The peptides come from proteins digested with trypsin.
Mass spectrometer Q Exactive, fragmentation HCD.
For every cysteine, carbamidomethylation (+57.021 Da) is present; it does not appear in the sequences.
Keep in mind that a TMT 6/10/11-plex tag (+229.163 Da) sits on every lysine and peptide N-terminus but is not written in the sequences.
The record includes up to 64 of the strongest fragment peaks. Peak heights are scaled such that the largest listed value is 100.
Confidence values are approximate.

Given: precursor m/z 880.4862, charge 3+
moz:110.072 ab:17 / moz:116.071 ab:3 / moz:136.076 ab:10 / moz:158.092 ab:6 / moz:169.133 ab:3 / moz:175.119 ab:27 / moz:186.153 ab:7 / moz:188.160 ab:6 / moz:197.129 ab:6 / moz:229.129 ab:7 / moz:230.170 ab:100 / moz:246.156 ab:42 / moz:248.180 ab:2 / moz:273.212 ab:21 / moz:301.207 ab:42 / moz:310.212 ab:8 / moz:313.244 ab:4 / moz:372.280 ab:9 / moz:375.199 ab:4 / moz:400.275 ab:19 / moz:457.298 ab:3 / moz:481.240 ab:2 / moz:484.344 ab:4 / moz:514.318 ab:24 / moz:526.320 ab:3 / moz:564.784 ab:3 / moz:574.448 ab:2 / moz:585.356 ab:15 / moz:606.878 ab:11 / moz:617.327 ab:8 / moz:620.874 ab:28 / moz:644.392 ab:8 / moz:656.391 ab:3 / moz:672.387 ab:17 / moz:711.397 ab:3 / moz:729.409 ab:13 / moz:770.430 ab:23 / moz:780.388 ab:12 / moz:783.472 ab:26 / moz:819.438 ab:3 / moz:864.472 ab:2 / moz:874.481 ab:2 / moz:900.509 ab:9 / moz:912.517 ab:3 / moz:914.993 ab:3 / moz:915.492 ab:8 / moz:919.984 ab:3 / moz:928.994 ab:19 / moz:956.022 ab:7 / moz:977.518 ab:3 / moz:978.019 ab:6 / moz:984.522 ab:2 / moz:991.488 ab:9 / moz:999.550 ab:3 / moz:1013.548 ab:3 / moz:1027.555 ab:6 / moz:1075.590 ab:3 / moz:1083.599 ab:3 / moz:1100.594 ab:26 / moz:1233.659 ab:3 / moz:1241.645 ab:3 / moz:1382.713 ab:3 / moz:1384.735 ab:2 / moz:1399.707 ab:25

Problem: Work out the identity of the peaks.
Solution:
- y1-NH3, 158.092
- internal PV-CO, 169.133
- y1, 175.119
- internal PV, 197.129
- y2-NH3, 229.129
- tag ion, 230.170
- y2, 246.156
- a1, 273.212
- b1, 301.207
- internal PVL, 310.212
- a2, 372.280
- y3, 375.199
- b2, 400.275
- b3, 514.318
- b4, 585.356
- b9++, 620.874
- a5, 644.392
- b5, 672.387
- b6-H2O, 711.397
- b6, 729.409
- b12++, 770.430
- y7, 783.472
- b14++, 864.472
- precursor-H2O+++, 874.481
- y8, 912.517
- b15-H2O++, 919.984
- b15++, 928.994
- y16++, 956.022
- b16++, 977.518
- b16++ isotope, 978.019
- y9, 999.550
- b18++, 1083.599
- y10, 1100.594
- y13, 1399.707

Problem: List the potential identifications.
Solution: AVNASGPGKPSDTSEPVLVEAR
Probability correct: 99%

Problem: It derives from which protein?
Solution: Myomesin 2 (Myom2, Q14BI5), residues 889 to 910.

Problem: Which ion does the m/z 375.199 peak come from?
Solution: What appears at m/z 375.199 is y3, namely the last 3 residues (EAR), charge 1+.

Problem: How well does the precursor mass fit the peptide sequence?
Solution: m/z (calc) = 880.4850; error = +1.4 ppm.

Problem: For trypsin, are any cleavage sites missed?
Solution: Zero missed sites.